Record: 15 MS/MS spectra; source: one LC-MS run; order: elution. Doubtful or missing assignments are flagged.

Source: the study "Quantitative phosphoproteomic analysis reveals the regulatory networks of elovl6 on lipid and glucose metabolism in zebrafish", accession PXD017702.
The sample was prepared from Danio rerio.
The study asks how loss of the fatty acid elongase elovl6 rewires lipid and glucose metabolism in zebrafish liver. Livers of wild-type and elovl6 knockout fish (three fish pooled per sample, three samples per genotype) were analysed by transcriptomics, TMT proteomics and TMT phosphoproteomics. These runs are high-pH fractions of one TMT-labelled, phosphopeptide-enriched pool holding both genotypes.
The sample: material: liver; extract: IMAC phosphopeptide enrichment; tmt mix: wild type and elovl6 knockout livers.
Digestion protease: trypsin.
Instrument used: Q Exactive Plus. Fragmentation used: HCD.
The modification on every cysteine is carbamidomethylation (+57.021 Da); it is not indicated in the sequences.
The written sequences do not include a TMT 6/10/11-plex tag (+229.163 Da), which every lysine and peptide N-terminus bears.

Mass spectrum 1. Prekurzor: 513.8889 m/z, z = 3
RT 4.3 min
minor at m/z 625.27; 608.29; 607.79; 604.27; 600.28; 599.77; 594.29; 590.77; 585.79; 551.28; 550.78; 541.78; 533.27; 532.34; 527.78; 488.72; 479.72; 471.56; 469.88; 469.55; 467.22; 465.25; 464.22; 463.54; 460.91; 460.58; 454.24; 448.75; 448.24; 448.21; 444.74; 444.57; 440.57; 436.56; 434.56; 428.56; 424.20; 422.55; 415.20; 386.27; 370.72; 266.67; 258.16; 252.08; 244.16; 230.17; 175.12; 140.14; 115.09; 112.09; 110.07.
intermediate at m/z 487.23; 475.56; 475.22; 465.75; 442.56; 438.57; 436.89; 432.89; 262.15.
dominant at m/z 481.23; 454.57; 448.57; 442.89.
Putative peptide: RES[Phospho]RSS[Phospho]GESR
Match probability: 50%
Competing matches: RES[Phospho]RS[Phospho]SGESR 45%
Measured neutral mass: 1538.645 Da
Fragment annotation, assuming the first: 112.09 is immonium R-NH3 | 175.12 is y1 | 230.17 is tag ion | 258.16 is b2 2+ | 262.15 is y2 | 370.72 is b4-H3PO4 2+ | 386.27 is b1 | 448.21 is y4 | 481.23 is parent-H3PO4 3+ | 590.77 is b8-H3PO4 2+ | 604.27 is y6-H3PO4

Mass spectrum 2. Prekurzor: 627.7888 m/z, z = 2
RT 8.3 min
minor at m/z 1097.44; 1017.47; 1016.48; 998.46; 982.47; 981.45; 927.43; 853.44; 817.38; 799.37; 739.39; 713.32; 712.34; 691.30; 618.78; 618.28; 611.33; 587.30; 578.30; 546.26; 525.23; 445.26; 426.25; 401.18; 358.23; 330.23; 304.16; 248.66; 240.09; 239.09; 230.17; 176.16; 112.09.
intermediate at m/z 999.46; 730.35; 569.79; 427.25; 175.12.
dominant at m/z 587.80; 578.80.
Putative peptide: QS[Phospho]PSQNER
Match probability: 99%
Molecular formula: C44[13C]4H81N15[15N]O21P
Bond coverage: 5 of 7
Measured neutral mass: 1253.563 Da
Fragment annotation: 112.09 is immonium R-NH3 | 175.12 is y1 | 230.17 is tag ion | 304.16 is y2 | 330.23 is a1 | 358.23 is b1 | 401.18 is y3-NH3 | 427.25 is b2-H3PO4 | 525.23 is b2 | 546.26 is y4 | 578.80 is parent-H3PO4 2+ | 611.33 is b4-H3PO4 | 618.78 is parent-H2O 2+ | 691.30 is b4-H2O | 712.34 is y6-H2O | 713.32 is y6-NH3 | 730.35 is y6 | 739.39 is b5-H3PO4 | 799.37 is y7-H3PO4 | 853.44 is b6-H3PO4 | 982.47 is b7-H3PO4

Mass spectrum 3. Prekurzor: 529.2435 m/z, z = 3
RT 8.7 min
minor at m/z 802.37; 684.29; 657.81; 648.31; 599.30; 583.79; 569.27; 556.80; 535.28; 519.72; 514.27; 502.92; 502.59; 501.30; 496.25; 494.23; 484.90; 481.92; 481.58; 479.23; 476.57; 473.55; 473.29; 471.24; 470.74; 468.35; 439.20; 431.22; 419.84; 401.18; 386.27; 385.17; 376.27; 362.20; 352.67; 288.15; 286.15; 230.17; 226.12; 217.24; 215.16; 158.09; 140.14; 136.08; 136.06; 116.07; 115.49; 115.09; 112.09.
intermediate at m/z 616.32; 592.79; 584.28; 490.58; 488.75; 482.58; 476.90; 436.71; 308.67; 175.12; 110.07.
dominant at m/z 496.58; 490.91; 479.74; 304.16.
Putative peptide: RDDVS[Phospho]ERDER
Match probability: 99%
Molecular formula: C56[13C]4H102N20[15N]O27P
Bond coverage: 7 of 9
Measured neutral mass: 1584.709 Da
Fragment annotation: 112.09 is immonium R-NH3 | 158.09 is y1-NH3 | 175.12 is y1 | 230.17 is tag ion | 286.15 is y2-H2O | 288.15 is y4 2+ | 304.16 is y2 | 308.67 is b3 2+ | 352.67 is y5 2+ | 386.27 is b1 | 401.18 is y3-H2O | 436.71 is y7-H3PO4 2+ | 494.23 is y8-H3PO4 2+ | 496.58 is parent-H3PO4 3+ | 501.30 is b2 | 535.28 is b7-H3PO4 2+ | 592.79 is b8-H3PO4 2+ | 599.30 is b3-NH3 | 616.32 is b3

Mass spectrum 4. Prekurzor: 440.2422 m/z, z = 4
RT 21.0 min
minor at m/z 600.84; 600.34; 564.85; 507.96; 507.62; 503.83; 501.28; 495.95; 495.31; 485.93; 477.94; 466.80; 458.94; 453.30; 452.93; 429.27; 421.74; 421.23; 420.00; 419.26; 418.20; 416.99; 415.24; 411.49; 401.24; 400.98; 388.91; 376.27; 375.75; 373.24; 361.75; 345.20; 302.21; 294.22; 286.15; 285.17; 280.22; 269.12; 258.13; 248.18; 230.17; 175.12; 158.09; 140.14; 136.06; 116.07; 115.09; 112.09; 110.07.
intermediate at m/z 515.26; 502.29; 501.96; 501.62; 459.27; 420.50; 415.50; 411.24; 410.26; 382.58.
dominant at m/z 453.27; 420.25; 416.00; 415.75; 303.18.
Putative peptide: KYS[Phospho]LGRPDQR
Match probability: 98%
Molecular formula: C68[13C]8H127N20[15N]2O23P
Bond coverage: 7 of 9
Measured neutral mass: 1756.940 Da
Fragment annotation: 112.09 is immonium R-NH3 | 158.09 is y1-NH3 | 175.12 is y1 | 230.17 is tag ion | 258.13 is y4 2+ | 285.17 is y2-H2O | 286.15 is y2-NH3 | 294.22 is b1 2+ | 303.18 is y2 | 375.75 is b2 2+ | 410.26 is b3-H3PO4 2+ | 415.24 is b6 3+ | 415.75 is parent-H3PO4 4+ | 416.00 is parent-H3PO4 4+ isotope | 418.20 is y3 | 421.23 is y7 2+ | 421.74 is y7 2+ isotope | 466.80 is b4-H3PO4 2+ | 485.93 is b8 3+ | 495.31 is b5-H3PO4 2+ | 515.26 is y4

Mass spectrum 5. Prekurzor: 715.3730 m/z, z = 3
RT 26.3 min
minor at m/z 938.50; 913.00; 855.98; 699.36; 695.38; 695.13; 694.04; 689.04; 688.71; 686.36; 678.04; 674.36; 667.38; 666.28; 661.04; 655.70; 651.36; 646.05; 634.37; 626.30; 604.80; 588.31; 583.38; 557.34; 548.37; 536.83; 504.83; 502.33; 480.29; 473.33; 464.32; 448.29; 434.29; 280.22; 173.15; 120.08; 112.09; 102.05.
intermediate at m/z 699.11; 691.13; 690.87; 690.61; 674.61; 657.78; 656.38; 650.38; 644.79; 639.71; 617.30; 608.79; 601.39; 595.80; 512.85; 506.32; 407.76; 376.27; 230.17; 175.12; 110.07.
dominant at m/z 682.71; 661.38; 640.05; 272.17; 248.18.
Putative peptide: KM[Oxidation]PQLTASM[Oxidation]NIS[Phospho]PR
Match probability: 25%
Competing matches: KM[Oxidation]PQLTAS[Phospho]M[Oxidation]NISPR 20%; KM[Oxidation]PQLT[Phospho]ASM[Oxidation]NISPR 15%
Measured neutral mass: 2143.097 Da
Fragment annotation, assuming the first: 112.09 is immonium R-NH3 | 175.12 is y1 | 230.17 is tag ion | 272.17 is y2 | 480.29 is b4 2+ | 536.83 is b5 2+ | 682.71 is parent-H3PO4 3+ | 694.04 is parent-CH4SO 3+

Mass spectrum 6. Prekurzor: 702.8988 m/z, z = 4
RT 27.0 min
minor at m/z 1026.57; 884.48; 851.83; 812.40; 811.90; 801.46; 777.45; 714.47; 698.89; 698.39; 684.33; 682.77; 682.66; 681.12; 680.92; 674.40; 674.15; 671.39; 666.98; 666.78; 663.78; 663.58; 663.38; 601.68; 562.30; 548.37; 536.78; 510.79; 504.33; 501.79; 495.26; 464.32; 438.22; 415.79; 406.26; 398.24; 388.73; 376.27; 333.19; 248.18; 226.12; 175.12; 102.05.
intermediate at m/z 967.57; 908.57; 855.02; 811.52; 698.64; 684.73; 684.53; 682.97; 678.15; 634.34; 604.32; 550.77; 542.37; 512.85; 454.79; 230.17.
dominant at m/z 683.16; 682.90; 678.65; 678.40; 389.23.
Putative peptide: QRPPS[Phospho]PQPSATSKPPPIQK
Match probability: 90%
Molecular formula: C114[13C]12H210N30[15N]3O36P
Bond coverage: 7 of 18
Measured neutral mass: 2807.566 Da
Fragment annotation: 226.12 is int. PQ | 230.17 is tag ion | 376.27 is y1 | 389.23 is b5-H3PO4 2+ | 406.26 is y5 2+ | 438.22 is b5 2+ | 454.79 is y6 2+ | 501.79 is b7-H3PO4 2+ | 504.33 is y2 | 550.77 is b7 2+ | 634.34 is b13 3+ | 678.40 is parent-H3PO4 4+ | 678.65 is parent-H3PO4 4+ isotope | 698.39 is parent-H2O 4+ | 698.64 is parent-NH3 4+ | 698.89 is parent-NH3 4+ isotope | 714.47 is y4 | 777.45 is b5-H3PO4 | 801.46 is int. PSATSK | 811.52 is y5 | 855.02 is y12 2+ | 908.57 is y6 | 967.57 is y14 2+

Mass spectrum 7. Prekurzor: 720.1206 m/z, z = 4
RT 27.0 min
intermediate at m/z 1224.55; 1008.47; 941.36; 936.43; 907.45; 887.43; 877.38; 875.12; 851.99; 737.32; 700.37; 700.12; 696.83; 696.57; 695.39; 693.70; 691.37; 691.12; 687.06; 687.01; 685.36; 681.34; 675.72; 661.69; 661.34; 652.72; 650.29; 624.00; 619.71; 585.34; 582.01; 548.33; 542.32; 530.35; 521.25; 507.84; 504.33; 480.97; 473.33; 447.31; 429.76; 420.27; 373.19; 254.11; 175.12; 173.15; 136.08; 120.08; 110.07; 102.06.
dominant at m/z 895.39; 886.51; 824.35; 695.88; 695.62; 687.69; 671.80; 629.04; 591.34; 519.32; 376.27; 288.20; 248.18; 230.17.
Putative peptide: KGQKELS[Phospho]DSEIASSESVCR
Match probability: 95%
Molecular formula: C108[13C]12H205N29[15N]3O44PS
Bond coverage: 9 of 18
Measured neutral mass: 2876.453 Da
Fragment annotation: 102.06 is immonium E | 175.12 is y1 | 230.17 is tag ion | 420.27 is b5 3+ | 521.25 is y4 | 624.00 is b10 3+ | 650.29 is y5 | 661.69 is b11 3+ | 695.62 is parent-H3PO4 4+ | 695.88 is parent-H3PO4 4+ isotope | 737.32 is y6 | 824.35 is y7 | 877.38 is y8-H2O | 886.51 is b10-H3PO4 2+ | 895.39 is y8 | 1008.47 is y9 | 1224.55 is y11

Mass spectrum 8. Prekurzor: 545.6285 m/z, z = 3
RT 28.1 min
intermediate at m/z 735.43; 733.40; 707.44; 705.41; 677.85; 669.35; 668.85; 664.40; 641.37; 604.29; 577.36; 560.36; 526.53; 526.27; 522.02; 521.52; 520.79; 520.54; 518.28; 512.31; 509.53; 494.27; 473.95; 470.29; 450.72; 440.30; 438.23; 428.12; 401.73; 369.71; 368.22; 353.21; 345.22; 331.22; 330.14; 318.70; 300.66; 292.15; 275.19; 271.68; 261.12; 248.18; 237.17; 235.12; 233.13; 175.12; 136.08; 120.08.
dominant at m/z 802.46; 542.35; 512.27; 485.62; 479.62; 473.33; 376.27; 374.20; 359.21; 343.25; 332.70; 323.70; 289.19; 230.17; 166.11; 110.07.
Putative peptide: LPHSAPYS[Phospho]PK
Match probability: 99%
Molecular formula: C67[13C]8H118N15[15N]2O21P
Bond coverage: 7 of 9
Measured neutral mass: 1633.864 Da
Fragment annotation: 110.07 is immonium H | 136.08 is immonium Y | 230.17 is tag ion | 233.13 is int. PY-CO | 235.12 is int. PH | 237.17 is y2 2+ | 261.12 is int. PY | 271.68 is y3-H3PO4 2+ | 289.19 is b3 2+ | 323.70 is b4-H2O 2+ | 332.70 is b4 2+ | 343.25 is b1 | 353.21 is y4-H3PO4 2+ | 359.21 is b5-H2O 2+ | 368.22 is b5 2+ | 376.27 is y1 | 401.73 is y5-H3PO4 2+ | 428.12 is int. PYS[Phospho] | 440.30 is b2 | 450.72 is y5 2+ | 473.33 is y2 | 542.35 is y3-H3PO4 | 577.36 is b3 | 664.40 is b4 | 705.41 is y4-H3PO4 | 707.44 is a5 | 735.43 is b5 | 802.46 is y5-H3PO4

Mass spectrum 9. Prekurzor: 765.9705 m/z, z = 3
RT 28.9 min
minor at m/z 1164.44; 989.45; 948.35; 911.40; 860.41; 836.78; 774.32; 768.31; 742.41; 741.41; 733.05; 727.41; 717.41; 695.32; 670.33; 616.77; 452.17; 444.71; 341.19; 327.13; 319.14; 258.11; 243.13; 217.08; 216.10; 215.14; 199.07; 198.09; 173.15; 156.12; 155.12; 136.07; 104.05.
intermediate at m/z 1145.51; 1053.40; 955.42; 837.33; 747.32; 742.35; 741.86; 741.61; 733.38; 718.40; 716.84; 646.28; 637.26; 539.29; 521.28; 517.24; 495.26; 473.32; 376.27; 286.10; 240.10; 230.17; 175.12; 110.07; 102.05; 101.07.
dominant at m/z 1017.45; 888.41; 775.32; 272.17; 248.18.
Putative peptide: GDDEELEQSES[Phospho]MPTS[Phospho]PR
Match probability: 98%
Molecular formula: C83[13C]4H141N22[15N]O43P2S
Bond coverage: 10 of 16
Measured neutral mass: 2294.890 Da
Fragment annotation: 101.07 is immonium Q | 102.05 is immonium E | 104.05 is immonium M | 175.12 is y1 | 198.09 is int. QS-H2O | 199.07 is int. SE-H2O | 215.14 is int. EL-CO | 216.10 is int. QS | 217.08 is int. SE | 230.17 is tag ion | 240.10 is int. EQ-H2O | 243.13 is int. EL | 258.11 is int. EQ | 272.17 is y2 | 319.14 is y5 2+ | 341.19 is y3-H3PO4 | 517.24 is b3 | 539.29 is y5-H3PO4 | 637.26 is y5 | 646.28 is b4 | 670.33 is y6-H3PO4 | 747.32 is a5 | 768.31 is y6 | 775.32 is b5 | 837.33 is y7-H3PO4 | 860.41 is a6 | 888.41 is b6 | 989.45 is a7 | 1017.45 is b7 | 1053.40 is y9-H3PO4 | 1145.51 is b8

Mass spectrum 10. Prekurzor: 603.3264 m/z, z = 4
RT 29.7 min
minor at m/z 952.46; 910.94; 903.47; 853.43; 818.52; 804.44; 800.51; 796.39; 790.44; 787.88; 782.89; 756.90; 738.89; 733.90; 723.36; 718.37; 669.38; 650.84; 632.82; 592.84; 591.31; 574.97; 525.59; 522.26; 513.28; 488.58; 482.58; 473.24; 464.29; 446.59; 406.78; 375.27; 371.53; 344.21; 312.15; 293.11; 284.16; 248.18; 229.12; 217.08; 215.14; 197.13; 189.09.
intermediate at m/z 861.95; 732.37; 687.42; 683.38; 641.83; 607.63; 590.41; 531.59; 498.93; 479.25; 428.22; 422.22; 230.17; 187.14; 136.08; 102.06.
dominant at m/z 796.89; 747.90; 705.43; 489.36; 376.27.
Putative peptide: KRS[Phospho]DSSTYEIDTIK
Match probability: 99%
Molecular formula: C93[13C]12H176N22[15N]3O36P
Bond coverage: 9 of 13
Measured neutral mass: 2409.276 Da
Fragment annotation: 102.06 is immonium E | 136.08 is immonium Y | 187.14 is int. TI-CO | 189.09 is int. ST | 197.13 is int. TI-H2O | 215.14 is int. TI | 217.08 is int. DT | 229.12 is int. ID | 230.17 is tag ion | 293.11 is int. YE | 344.21 is y4-H2O 2+ | 371.53 is b5 3+ | 376.27 is y1 | 406.78 is b3-H3PO4 2+ | 464.29 is b4-H3PO4 2+ | 488.58 is b8 3+ | 489.36 is y2 | 513.28 is b4 2+ | 531.59 is b9 3+ | 590.41 is y3 | 591.31 is b6-H2O 2+ | 607.63 is b11 3+ | 641.83 is b7-H2O 2+ | 650.84 is b7 2+ | 683.38 is b8-H3PO4 2+ | 687.42 is y4-H2O | 705.43 is y4 | 723.36 is b8-H2O 2+ | 732.37 is b8 2+ | 747.90 is b9-H3PO4 2+ | 787.88 is b9-H2O 2+ | 796.89 is b9 2+ | 800.51 is y5-H2O | 804.44 is b10-H3PO4 2+ | 818.52 is y5 | 853.43 is b10 2+ | 861.95 is b11-H3PO4 2+ | 910.94 is b11 2+ | 952.46 is b12-H2O 2+

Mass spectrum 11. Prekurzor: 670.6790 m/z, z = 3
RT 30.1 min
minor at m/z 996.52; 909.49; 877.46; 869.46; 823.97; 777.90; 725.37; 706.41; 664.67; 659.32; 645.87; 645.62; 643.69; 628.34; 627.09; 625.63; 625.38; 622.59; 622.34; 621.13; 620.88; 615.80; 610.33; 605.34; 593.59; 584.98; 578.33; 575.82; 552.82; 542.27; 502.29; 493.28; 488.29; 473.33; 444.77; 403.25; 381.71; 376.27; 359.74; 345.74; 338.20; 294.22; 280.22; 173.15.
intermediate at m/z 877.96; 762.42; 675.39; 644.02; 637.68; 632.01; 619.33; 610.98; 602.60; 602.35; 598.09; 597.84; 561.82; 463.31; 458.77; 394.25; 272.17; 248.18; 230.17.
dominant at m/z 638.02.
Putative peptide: KMS[Phospho]ESFSPDSK
Match probability: 98%
Molecular formula: C76[13C]12H144N16[15N]3O29PS
Bond coverage: 9 of 10
Measured neutral mass: 2009.015 Da
Fragment annotation: 230.17 is tag ion | 294.22 is b1 2+ | 338.20 is y4 2+ | 359.74 is b2 2+ | 376.27 is y1 | 381.71 is y5 2+ | 394.25 is b3-H3PO4 2+ | 458.77 is b4-H3PO4 2+ | 463.31 is y2 | 502.29 is b5-H3PO4 2+ | 542.27 is b5-H2O 2+ | 575.82 is b6-H3PO4 2+ | 578.33 is y3 | 615.80 is b6-H2O 2+ | 619.33 is b7-H3PO4 2+ | 638.02 is parent-H3PO4 3+ | 659.32 is b7-H2O 2+ | 664.67 is parent-H2O 3+ | 675.39 is y4 | 725.37 is b9-H3PO4 2+ | 762.42 is y5 | 909.49 is y6 | 996.52 is y7

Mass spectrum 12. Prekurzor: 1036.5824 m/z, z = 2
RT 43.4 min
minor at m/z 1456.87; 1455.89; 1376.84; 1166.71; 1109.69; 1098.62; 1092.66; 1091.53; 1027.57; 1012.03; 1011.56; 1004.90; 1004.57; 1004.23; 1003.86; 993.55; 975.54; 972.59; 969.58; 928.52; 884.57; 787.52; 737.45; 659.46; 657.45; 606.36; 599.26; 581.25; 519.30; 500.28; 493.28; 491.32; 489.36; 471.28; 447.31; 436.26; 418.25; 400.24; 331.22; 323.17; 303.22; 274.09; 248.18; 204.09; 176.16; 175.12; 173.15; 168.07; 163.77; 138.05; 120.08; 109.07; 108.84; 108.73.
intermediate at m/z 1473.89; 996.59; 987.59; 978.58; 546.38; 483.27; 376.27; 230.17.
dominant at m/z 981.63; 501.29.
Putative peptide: TST[Phospho]PPLGQPPQLGLK
Match probability: 95%
Molecular formula: C85[13C]8H157N20[15N]2O28P
Bond coverage: 13 of 14
Measured neutral mass: 2071.150 Da
Fragment annotation: 230.17 is tag ion | 303.22 is a1 | 323.17 is int. QPP | 331.22 is b1 | 376.27 is y1 | 400.24 is b2-H2O | 418.25 is b2 | 436.26 is int. PPQL | 489.36 is y2 | 491.32 is y7 2+ | 493.28 is int. PPLGQ | 501.29 is b3-H3PO4 | 546.38 is y3 | 581.25 is b3-H2O | 599.26 is b3 | 606.36 is int. PPQLGL | 659.46 is y4 | 737.45 is y12 2+ | 787.52 is y5 | 884.57 is y6 | 981.63 is y7 | 987.59 is parent-H3PO4 2+ | 993.55 is b8-H3PO4 | 1027.57 is parent-H2O 2+ | 1091.53 is b8 | 1092.66 is y8-NH3 | 1109.69 is y8 | 1166.71 is y9 | 1376.84 is y11 | 1456.87 is y12-NH3 | 1473.89 is y12

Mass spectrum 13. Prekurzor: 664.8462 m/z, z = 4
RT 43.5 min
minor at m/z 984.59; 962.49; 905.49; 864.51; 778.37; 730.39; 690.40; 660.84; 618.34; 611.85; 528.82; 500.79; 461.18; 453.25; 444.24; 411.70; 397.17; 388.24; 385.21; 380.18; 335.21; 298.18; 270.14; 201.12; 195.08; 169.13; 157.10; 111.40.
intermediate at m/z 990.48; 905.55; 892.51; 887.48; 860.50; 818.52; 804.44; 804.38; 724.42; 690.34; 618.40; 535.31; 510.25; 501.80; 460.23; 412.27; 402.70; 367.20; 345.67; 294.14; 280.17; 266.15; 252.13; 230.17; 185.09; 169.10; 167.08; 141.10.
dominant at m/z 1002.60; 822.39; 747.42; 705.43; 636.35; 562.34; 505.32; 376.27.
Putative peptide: SAFTPATLSGSSPS[Phospho]PVLGQGEK
Match probability: 85%
Competing matches: SAFTPATLSGSS[Phospho]PSPVLGQGEK 10%
Molecular formula: C108[13C]8H189N26[15N]2O40P
Bond coverage: 14 of 21
Measured neutral mass: 2655.356 Da
Fragment annotation, assuming the first: 230.17 is tag ion | 252.13 is int. TPA-H2O | 270.14 is int. TPA | 376.27 is y1 | 388.24 is b2 | 461.18 is int. PS[Phospho]PV | 505.32 is y2 | 528.82 is y8 2+ | 535.31 is b3 | 562.34 is y3 | 611.85 is y10-H3PO4 2+ | 618.34 is b4-H2O | 636.35 is b4 | 660.84 is y10 2+ | 690.40 is y4 | 730.39 is y5-NH3 | 747.42 is y5 | 804.44 is b6 | 860.50 is y6 | 887.48 is b7-H2O | 905.49 is b7 | 962.49 is y17 2+

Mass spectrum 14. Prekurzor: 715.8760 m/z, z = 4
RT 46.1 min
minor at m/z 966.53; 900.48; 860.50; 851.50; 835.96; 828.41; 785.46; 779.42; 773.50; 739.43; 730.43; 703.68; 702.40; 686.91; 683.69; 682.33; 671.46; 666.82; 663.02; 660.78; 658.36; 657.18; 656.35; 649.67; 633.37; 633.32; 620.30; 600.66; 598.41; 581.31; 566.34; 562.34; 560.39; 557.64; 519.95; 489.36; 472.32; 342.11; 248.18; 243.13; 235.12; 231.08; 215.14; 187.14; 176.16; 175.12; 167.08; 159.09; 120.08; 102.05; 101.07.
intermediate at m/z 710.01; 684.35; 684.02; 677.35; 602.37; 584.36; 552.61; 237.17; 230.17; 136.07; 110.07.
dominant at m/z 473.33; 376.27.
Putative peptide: S[Phospho]LEKLHS[Phospho]LEIEM[Oxidation]TLEPK
Match probability: 99%
Molecular formula: C112[13C]12H211N24[15N]3O42P2S
Bond coverage: 6 of 16
Measured neutral mass: 2859.475 Da
Fragment annotation: 102.05 is immonium E | 110.07 is immonium H | 187.14 is int. TL-CO | 215.14 is int. TL | 230.17 is tag ion | 237.17 is y2 2+ | 243.13 is int. LE | 376.27 is y1 | 473.33 is y2 | 552.61 is b9 3+ | 584.36 is y3-H2O | 602.37 is y3 | 633.32 is b11 3+ | 658.36 is b7-H3PO4 2+ | 682.33 is b12 3+ | 779.42 is b9-H3PO4 2+ | 828.41 is b9 2+ | 835.96 is b10-H3PO4 2+ | 900.48 is b11-H3PO4 2+

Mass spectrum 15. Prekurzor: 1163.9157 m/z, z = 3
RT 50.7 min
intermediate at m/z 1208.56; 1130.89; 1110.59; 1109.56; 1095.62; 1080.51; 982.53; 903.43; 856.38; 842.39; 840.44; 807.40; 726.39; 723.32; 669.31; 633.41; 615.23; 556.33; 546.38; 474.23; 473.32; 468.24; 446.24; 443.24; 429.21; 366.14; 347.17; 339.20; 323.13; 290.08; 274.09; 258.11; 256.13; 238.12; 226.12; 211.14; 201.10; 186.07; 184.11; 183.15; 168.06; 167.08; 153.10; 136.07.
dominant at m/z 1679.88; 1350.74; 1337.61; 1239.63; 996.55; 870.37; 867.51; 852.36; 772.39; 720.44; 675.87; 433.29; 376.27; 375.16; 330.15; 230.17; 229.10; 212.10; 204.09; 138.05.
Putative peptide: SGS[Phospho]LSEPIQEPNYVPMTPGTVEFSSLGK
Match probability: 80%
Competing matches: S[Phospho]GSLSEPIQEPNYVPMTPGTVEFSSLGK 20%
Measured neutral mass: 3488.725 Da
Fragment annotation, assuming the first: 136.07 is immonium Y | 183.15 is int. PI-CO | 184.11 is int. PN-CO | 201.10 is int. PM-CO | 211.14 is int. PI | 212.10 is int. PN | 229.10 is int. PM | 230.17 is tag ion | 238.12 is int. TPG-H2O | 256.13 is int. TPG | 258.11 is int. QE | 330.15 is int. PMT | 339.20 is int. PIQ | 375.16 is int. PNY | 376.27 is y1 | 429.21 is int. VPMT | 433.29 is y2 | 443.24 is b3-H3PO4 | 468.24 is int. EPIQ | 474.23 is int. PNYV | 546.38 is y3 | 556.33 is b4-H3PO4 | 633.41 is y4 | 675.87 is y11 2+ | 720.44 is y5 | 723.32 is b5-H2O | 726.39 is y12 2+ | 772.39 is b6-H3PO4 | 840.44 is y14 2+ | 852.36 is b6-H2O | 867.51 is y6 | 870.37 is b6 | 982.53 is b8-H3PO4 | 996.55 is y7 | 1080.51 is b8 | 1095.62 is y8 | 1110.59 is b9-H3PO4 | 1208.56 is b9 | 1239.63 is b10-H3PO4 | 1337.61 is b10 | 1350.74 is y11 | 1679.88 is y14